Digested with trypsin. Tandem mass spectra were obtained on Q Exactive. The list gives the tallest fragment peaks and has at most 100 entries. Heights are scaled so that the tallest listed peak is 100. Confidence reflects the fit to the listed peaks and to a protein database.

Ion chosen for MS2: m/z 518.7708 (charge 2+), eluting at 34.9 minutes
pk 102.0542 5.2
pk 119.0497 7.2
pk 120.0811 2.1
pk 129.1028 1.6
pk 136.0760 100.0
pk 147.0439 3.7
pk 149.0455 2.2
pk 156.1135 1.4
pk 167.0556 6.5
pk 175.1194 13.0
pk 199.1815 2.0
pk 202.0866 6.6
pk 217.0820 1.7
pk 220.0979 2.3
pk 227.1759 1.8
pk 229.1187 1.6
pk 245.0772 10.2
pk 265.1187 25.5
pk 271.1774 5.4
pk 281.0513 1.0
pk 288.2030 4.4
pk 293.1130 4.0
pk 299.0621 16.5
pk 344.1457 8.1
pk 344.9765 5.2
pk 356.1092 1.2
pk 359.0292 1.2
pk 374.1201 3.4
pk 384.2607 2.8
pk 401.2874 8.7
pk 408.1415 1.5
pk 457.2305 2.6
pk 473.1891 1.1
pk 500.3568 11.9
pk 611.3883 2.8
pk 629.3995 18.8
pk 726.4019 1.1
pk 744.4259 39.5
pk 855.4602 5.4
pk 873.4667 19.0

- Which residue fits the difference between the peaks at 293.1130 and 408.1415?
  The gap is 115.0285, which matches aspartate (D), residue mass 115.0269.

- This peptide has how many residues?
  Number of residues: 8.

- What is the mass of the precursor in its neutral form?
  With 1.00728 as the proton mass, (m/z − 1.00728) × 2 = 1035.527 Da.

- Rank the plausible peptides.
  YEDEVIIR [0.99]

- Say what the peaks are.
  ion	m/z
y1	175.1194
y2	288.2030
y3	401.2874
y4	500.3568
y5	629.3995
y6	744.4259
y7	873.4667
b2	293.1130
b3	408.1415
y2-17	271.1774
y3-17	384.2607
y5-18	611.3883
y7-18	855.4602
a2	265.1187
internal II-28	199.1815
internal ED-28	217.0820
internal II	227.1759
internal EV	229.1187
internal ED	245.0772
internal DEV	344.1457
internal EDE-18	356.1092
internal EDE	374.1201
internal DEVI	457.2305
internal EDEV	473.1891
immonium E	102.0542
immonium Y	136.0760

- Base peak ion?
  The m/z 136.0760 peak is immonium Y, meaning the immonium ion of tyrosine.

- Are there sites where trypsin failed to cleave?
  None present.